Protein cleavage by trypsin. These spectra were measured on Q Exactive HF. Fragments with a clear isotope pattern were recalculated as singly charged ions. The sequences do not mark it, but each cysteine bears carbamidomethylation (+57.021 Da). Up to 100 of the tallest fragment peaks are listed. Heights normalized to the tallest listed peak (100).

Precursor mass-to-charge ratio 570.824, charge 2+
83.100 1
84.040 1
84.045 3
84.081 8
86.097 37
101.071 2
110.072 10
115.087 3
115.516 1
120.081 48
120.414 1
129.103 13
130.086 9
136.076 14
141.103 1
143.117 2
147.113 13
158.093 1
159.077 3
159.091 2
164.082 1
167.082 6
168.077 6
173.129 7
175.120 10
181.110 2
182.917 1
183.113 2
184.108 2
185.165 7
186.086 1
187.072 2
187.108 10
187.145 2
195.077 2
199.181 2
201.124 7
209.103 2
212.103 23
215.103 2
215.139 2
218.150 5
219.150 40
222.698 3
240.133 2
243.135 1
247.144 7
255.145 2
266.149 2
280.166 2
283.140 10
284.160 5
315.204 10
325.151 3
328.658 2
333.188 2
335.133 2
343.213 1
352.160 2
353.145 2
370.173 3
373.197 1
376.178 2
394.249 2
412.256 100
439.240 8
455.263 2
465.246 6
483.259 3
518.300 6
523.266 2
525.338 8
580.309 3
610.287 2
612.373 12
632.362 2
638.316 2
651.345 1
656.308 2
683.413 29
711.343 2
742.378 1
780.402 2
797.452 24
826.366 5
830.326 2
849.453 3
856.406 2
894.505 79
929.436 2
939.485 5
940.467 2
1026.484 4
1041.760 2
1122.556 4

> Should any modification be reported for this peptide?
No reportable modification.

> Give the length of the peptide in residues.
11 residues.

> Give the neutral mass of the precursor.
The m/z less the proton mass (1.00728), all multiplied by 2, is 1139.633 Da.

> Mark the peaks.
{"147.113": "y_1+", "218.150": "y_2+", "315.204": "y_3+", "412.256": "y_4+", "525.338": "y_5+", "612.373": "y_6+", "683.413": "y_7+", "797.452": "y_8+", "894.505": "y_9+", "247.144": "b_2+", "129.103": "y_1-H2O+", "130.086": "y_1-NH3+", "201.124": "y_2-NH3+", "439.240": "y_9-NH3++", "219.150": "a_2+", "158.093": "internal-NA-CO", "159.077": "internal-AS", "184.108": "internal-PN-CO", "186.086": "internal-NA", "212.103": "internal-PN", "266.149": "internal-PPA", "283.140": "internal-PNA", "370.173": "internal-PNAS", "483.259": "internal-PNASL", "580.309": "internal-PNASLP", "84.081": "immonium K-NH3", "86.097": "immonium L/I", "120.081": "immonium F"}

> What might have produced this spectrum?
FVPNASLPPAK
ID confidence: secure, 99%

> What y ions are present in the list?
y1, y2, y3, y4, y5, y6, y7, y8 and y9.

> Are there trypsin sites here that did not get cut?
No, none.

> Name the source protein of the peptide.
Ergosterol biosynthetic protein 28 (SMACR_01147, A0A8S8ZT09), residues 49 to 59.